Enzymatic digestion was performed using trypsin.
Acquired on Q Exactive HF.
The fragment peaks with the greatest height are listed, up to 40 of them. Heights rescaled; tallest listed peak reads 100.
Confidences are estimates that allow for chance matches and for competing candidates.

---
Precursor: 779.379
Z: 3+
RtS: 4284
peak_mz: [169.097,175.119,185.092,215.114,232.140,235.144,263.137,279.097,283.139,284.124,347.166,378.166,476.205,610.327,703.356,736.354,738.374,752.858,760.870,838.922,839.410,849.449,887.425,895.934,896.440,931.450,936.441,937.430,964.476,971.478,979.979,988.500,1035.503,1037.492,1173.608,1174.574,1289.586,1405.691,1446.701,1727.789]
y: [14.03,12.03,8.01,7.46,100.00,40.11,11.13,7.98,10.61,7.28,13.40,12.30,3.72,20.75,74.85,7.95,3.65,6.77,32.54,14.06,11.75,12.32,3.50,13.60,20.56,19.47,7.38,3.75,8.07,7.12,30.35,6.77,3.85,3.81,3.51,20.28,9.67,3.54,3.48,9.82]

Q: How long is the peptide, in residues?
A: The peptide is 21 residues long.

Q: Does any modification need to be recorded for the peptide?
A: Yes, this peptide has deamidation on N19.

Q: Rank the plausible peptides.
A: VYDPANGVDGEVRDIFIEN[Deamidated]GR
Chance of being right: 0.99

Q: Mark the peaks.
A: 175.119 -> y1, 232.140 -> y2, 347.166 -> y3, 476.205 -> y4, 736.354 -> y6, 849.449 -> y7, 964.476 -> y8, 610.327 -> y10^2, 1405.691 -> y12, 703.356 -> y12^2, 760.870 -> y13^2, 838.922 -> y15^2, 895.934 -> y16^2, 931.450 -> y17^2, 979.979 -> y18^2, 1037.492 -> y19^2, 263.137 -> b2, 378.166 -> b3, 215.114 -> y2-NH3, 887.425 -> y16-NH3^2, 971.478 -> y18-NH3^2, 235.144 -> a2, 169.097 -> int. PA, 279.097 -> int. YD, 283.139 -> int. PAN, 284.124 -> int. DPA, 896.440 -> y16^2 iso1